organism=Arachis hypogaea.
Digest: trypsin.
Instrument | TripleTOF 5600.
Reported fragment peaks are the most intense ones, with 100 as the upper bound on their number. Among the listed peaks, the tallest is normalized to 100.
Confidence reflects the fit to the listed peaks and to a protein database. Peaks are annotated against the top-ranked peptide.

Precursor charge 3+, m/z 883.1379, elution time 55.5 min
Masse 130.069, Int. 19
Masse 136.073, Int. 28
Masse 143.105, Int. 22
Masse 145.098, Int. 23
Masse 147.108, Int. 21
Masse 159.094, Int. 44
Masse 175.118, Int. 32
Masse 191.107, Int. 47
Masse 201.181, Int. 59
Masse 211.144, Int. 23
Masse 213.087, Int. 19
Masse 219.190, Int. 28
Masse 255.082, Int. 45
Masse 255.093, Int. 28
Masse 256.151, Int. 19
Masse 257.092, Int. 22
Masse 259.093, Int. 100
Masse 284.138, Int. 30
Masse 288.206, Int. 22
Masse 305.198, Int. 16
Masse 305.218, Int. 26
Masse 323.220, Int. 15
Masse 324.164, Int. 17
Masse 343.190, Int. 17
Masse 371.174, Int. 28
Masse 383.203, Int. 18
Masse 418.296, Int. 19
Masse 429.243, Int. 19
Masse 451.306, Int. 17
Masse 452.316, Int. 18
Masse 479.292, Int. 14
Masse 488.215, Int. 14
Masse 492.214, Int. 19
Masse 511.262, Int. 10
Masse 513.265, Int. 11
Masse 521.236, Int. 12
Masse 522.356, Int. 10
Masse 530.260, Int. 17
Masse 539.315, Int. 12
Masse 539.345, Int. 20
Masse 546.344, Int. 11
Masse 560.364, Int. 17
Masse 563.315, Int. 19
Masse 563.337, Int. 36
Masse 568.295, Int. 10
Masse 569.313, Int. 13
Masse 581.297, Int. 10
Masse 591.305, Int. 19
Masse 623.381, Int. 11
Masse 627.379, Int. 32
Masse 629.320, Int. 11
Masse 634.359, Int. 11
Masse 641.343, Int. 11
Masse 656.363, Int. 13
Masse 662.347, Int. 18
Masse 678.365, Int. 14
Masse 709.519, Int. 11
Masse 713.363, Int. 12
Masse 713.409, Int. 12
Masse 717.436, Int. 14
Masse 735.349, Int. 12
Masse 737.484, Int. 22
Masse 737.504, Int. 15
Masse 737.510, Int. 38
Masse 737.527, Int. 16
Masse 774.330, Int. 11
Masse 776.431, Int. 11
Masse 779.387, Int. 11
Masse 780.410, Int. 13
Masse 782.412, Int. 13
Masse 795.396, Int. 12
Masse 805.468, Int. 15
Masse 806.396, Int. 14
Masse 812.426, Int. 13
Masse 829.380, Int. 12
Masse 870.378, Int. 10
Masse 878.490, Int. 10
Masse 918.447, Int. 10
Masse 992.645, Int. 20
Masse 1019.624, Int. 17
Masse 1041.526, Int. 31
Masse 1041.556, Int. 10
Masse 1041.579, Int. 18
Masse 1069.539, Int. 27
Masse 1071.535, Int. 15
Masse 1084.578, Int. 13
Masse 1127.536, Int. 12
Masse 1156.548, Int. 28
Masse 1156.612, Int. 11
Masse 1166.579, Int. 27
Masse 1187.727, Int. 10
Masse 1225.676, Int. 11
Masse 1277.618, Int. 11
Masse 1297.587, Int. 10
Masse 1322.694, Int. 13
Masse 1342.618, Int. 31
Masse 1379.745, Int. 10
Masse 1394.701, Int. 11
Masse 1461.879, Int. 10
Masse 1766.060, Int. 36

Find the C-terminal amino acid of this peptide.
Arginine, R.

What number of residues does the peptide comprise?
Length: 15 residues.

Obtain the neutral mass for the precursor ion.
Evaluating 3 × (m/z − 1.00728) gives 2646.392 Da.

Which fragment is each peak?
159.094 imm. W
737.510 b1+
563.337 y4+
175.118 y1+
1041.526 y8+
1342.618 y10+
1156.548 y9+
288.206 y2+
992.645 a3+
560.364 b4++
678.365 y5+
709.519 a1+
878.490 y7+

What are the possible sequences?
[iTRAQ8plex]-K[iTRAQ8plex]PWVWWDYVTDFQIR
Confidence: 99%
Other possibilities: none found

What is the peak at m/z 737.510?
The peak at m/z 737.510 belongs to b1+, i.e. the first residue (K), charge 1+.

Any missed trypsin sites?
None were missed.

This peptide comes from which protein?
EGF-like domain-containing protein (Ahy_A09g042227, A0A445BF67), residues 300 to 314 (other genes whose proteins hold it: 2).